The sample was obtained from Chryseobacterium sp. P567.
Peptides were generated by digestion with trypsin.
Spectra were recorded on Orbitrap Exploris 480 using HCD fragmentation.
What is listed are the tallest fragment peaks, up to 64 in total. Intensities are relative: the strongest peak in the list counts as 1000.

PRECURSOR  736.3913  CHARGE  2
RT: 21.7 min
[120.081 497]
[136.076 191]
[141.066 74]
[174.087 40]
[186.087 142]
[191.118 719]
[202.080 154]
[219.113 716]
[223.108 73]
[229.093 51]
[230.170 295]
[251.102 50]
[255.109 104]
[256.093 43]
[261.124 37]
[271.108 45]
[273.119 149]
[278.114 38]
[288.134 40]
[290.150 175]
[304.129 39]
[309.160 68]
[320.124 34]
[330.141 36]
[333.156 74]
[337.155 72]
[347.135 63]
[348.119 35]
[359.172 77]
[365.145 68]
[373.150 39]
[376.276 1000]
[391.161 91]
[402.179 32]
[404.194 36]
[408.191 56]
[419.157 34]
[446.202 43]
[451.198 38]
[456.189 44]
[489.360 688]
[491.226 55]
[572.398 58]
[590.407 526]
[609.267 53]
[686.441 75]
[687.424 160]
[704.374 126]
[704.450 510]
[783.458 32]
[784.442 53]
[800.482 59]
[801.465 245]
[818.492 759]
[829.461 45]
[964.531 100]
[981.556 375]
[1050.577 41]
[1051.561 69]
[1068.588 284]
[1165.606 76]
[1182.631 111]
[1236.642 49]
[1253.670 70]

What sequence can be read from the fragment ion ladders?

Neutral precursor mass: 1470.768 Da, from m/z 736.3913 at charge 2+.

y ions, from the C-terminus, starting at water plus a proton (19.018):
y1 376.276: +357.258 = K(+229.16)
y2 489.360: +113.084 = L/I
y3 590.407: +101.047 = T
y4 704.450: +114.043 = N
y5 818.492: +114.042 = N
y6 981.556: +163.064 = Y
y7 1068.588: +87.032 = S
y8 1182.631: +114.043 = N
y9 1253.670: +71.039 = A
Subtract the last y ion from the whole peptide (MH+): 218.11 = a gap, perhaps A + F

Reading from the N-terminal end, the b series starts at a proton (1.007):
b2 219.113: +218.106 = a gap, perhaps A + F
b3 290.150: +71.037 = A
b4 404.194: +114.044 = N
b5 491.226: +87.032 = S

The steps fix [218.106]ANSYNNTLK(tmt), where a mass stands for residues that they leave open. L is written for L/I.

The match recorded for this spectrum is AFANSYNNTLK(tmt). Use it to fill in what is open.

The gap of 218.106 is AF, calculated 218.106.
Peptide mass: 1470.767 Da (calculated).

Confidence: 0.99
Labelled peaks: [(120.081, "Imm-F"), (136.076, "Imm-Y"), (186.087, "int AN"), (191.118, "a2"), (219.113, "b2"), (223.108, "int SY-CO"), (229.093, "int NN"), (230.170, "intact tag"), (251.102, "int SY"), (255.109, "int ANS-H2O"), (273.119, "int ANS"), (278.114, "int YN"), (290.150, "b3"), (330.141, "int NNT"), (333.156, "int FAN"), (347.135, "int NSY-H2O"), (365.145, "int NSY"), (376.276, "y1"), (404.194, "b4"), (489.360, "y2"), (491.226, "b5"), (572.398, "y3-H2O"), (590.407, "y3"), (686.441, "y4-H2O"), (687.424, "y4-NH3"), (704.450, "y4"), (800.482, "y5-H2O"), (801.465, "y5-NH3"), (818.492, "y5"), (964.531, "y6-NH3"), (981.556, "y6"), (1050.577, "y7-H2O"), (1051.561, "y7-NH3"), (1068.588, "y7"), (1165.606, "y8-NH3"), (1182.631, "y8"), (1236.642, "y9-NH3"), (1253.670, "y9")]